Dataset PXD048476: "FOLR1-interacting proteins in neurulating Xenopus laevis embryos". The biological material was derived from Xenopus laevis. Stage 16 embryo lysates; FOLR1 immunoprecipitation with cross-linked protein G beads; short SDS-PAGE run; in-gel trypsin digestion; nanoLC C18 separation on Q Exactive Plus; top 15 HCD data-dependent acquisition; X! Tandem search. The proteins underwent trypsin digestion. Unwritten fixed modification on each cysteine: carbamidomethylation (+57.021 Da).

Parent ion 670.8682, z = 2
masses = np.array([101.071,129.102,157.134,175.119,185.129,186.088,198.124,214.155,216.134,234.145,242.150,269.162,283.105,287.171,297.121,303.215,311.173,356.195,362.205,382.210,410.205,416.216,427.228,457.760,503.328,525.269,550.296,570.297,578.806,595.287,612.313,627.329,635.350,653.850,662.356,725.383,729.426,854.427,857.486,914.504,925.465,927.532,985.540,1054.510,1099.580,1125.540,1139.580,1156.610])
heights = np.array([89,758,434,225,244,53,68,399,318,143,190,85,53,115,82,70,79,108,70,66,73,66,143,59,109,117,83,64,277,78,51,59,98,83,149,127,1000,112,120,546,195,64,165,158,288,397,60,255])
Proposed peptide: ALGNAGQPESIKR [confident, 99%]
Monoisotopic mass: 1339.7208 Da | Precursor mass error: +0.8 ppm | Explained intensity: 63% | Bond coverage: 10 of 12 | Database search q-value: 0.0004 | Observed mass: 1339.722 Da
Ion assignments: y6+ 729.43 | y8+ 914.50 | a2+ 157.13 | a3+ 214.16 | y10+ 1099.58 | y11++ 578.81 | y11+ 1156.61 | b2+ 185.13 | y1+ 175.12 | b3+ 242.15 | y9+ 985.54 | prec-NH3++ 662.36 | b5+ 427.23 | y7+ 857.49 | y4+ 503.33 | b4+ 356.20 | y12++ 635.35 | imm(Q) 101.07 | y10++ 550.30 | b7-NH3+ 595.29 | b5-NH3+ 410.21 | y2+ 303.22 | y11-NH3++ 570.30 | y11-NH3+ 1139.58 | y8++ 457.76 | NA internal 186.09 | b7+ 612.31